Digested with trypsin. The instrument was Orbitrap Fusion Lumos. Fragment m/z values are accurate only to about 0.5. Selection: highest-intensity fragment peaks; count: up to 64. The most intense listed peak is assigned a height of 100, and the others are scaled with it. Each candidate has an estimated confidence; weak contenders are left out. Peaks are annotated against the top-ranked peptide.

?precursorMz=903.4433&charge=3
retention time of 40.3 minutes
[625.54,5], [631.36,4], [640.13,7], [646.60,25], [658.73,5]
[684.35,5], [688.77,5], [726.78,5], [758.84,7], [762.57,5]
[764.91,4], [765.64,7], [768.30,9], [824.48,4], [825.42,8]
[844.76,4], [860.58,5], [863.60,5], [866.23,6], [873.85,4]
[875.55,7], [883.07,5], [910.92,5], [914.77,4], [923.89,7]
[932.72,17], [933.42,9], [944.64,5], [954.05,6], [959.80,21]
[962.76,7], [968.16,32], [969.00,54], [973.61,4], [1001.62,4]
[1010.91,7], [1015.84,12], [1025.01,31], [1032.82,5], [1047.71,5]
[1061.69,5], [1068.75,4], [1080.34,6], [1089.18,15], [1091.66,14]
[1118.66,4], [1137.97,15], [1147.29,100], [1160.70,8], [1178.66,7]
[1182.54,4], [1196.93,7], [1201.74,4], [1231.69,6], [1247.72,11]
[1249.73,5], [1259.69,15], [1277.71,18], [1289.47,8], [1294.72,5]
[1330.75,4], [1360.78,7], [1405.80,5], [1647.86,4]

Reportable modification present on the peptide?
No.

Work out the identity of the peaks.
y10 1061.69; b6 625.54; b7 +H 762.57; b8 +T 863.60; b9 +V 962.76; b10 +E 1091.66; b11 +S 1178.66; b12 +V 1277.71; b13 +K 1405.80; b14++ +E 768.30; b15 +L 1647.86; b17++ +TD 932.72; b18++ +A 968.16; b19++ +I 1025.01; b20++ +E 1089.18; b23++ +DVA 1231.69; b9-H2O 944.64; b11-H2O 1160.70; b12-H2O 1259.69; b19-H2O++ 1015.84; b24++ or y24-H2O++ 1289.47

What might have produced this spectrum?
IGHMGEHTVESVKELTDAIEDVADL (99%)

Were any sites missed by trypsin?
Total missed: 1 (after K13).